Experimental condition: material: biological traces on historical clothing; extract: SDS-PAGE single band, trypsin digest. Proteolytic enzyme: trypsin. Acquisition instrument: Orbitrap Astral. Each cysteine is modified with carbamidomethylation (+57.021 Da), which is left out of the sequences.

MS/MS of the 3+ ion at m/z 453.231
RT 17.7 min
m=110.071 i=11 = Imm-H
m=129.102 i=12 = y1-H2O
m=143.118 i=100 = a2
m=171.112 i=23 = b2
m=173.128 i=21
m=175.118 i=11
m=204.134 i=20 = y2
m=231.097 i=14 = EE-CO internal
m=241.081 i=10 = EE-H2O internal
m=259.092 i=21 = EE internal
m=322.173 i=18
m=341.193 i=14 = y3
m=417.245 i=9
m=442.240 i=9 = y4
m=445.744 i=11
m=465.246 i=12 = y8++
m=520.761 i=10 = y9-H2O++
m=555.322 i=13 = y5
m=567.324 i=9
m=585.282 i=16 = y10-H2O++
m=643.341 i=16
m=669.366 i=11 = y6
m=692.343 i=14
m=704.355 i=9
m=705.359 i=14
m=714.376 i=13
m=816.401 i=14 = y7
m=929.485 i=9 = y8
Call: AVEEIM(+15.99)NLTHGK
Certainty: almost certain
Lower-ranked matches: none
Cleavages seen: 8 of 11